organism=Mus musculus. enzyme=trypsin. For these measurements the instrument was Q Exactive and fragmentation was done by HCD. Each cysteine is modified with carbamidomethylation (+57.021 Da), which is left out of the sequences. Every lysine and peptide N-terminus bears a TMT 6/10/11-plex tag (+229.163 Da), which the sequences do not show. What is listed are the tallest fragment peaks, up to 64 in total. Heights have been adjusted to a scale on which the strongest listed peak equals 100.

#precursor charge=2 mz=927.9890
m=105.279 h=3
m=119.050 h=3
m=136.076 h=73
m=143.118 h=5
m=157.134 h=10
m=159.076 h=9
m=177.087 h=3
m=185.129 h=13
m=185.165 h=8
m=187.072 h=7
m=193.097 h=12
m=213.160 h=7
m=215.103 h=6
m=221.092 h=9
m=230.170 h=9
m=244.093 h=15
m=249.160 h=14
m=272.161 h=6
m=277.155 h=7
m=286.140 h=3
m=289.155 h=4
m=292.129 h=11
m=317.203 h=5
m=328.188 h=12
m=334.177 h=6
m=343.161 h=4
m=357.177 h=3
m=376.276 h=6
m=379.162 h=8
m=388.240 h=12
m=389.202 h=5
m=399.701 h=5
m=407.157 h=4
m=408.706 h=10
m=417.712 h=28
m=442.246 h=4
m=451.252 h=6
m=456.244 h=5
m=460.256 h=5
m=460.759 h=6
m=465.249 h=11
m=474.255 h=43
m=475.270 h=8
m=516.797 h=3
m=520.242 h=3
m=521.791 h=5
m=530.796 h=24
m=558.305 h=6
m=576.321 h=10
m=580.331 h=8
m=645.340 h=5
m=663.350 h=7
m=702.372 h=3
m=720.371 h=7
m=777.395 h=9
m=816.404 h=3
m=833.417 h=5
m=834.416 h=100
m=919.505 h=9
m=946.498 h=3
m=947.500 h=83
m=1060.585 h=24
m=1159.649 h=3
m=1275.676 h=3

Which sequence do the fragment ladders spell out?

The precursor appears at m/z 927.9890 with charge 2+; its neutral mass is 1853.963 Da.

b series, N-terminal end first, starting from the mass of a proton (1.007):
b1 317.203: +316.196 = S with the terminal +229.16
b2 388.240: +71.037 = A
b3 475.270: +87.030 = S
b4 576.321: +101.051 = T
b5 663.350: +87.029 = S
b6 720.371: +57.021 = G
b7 777.395: +57.024 = G
b8 834.416: +57.021 = G
b9 947.500: +113.084 = L/I
b10 1060.585: +113.085 = L/I
b11 1159.649: +99.064 = V
Going from the last b ion to the whole peptide (MH+ minus water): 677.31 = an unassigned stretch

The steps fix SASTSGGGLLV<677.31>, where a mass stands for residues that they leave open. Leu and Ile weigh the same, so both are written L.

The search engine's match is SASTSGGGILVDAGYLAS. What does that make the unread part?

677.31 = DAGYLAS (calculated 677.302)
Peptide mass: 1853.957 Da (calculated).

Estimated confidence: 99%
Marked peaks:
* 136.076 = Y immonium
* 157.134 = int. LA-CO
* 159.076 = y2-H2O
* 177.087 = y2
* 185.129 = int. LA
* 185.165 = int. LV-CO
* 187.072 = int. DA
* 193.097 = int. GY-CO
* 213.160 = int. LV
* 215.103 = int. VD
* 221.092 = int. GY
* 230.170 = tag ion
* 244.093 = int. DAG
* 249.160 = int. YL-CO
* 272.161 = y3-H2O
* 277.155 = int. YL
* 286.140 = int. VDA
* 292.129 = int. AGY
* 317.203 = b1
* 328.188 = int. LVD
* 334.177 = int. GYL
* 343.161 = int. VDAG
* 388.240 = b2
* 407.157 = int. DAGY
* 475.270 = b3
* 558.305 = b4-H2O
* 576.321 = b4
* 645.340 = b5-H2O
* 663.350 = b5
* 720.371 = b6
* 777.395 = b7
* 816.404 = b8-H2O
* 834.416 = b8
* 919.505 = a9
* 947.500 = b9
* 1060.585 = b10
* 1159.649 = b11